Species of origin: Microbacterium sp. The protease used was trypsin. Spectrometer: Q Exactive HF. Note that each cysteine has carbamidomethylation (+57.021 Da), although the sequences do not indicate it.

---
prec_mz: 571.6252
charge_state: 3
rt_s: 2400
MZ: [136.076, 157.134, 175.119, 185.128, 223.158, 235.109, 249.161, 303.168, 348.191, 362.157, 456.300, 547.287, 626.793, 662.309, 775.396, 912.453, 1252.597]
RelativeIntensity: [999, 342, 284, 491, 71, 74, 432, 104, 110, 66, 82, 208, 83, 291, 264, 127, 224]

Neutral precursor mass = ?
1711.854 Da [(m/z − 1.00728) × 3].

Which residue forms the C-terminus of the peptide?
That is arginine (R).

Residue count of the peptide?
16 residues long.

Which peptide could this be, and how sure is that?
IAYIGGPEHIDTAAER [99%]

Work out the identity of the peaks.
175.119 -> y1+ +R | 547.287 -> y5+ | 662.309 -> y6+ +D | 775.396 -> y7+ +I | 912.453 -> y8+ +H | 1252.597 -> y12+ | 626.793 -> y12++ | 185.128 -> b2+ +IA | 348.191 -> b3+ +Y | 157.134 -> a2+ | 235.109 -> AY internal | 136.076 -> Imm-Y

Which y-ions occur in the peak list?
y1, y5, y6, y7, y8 and y12.

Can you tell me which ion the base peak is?
It is Imm-Y at m/z 136.076: the immonium ion of tyrosine.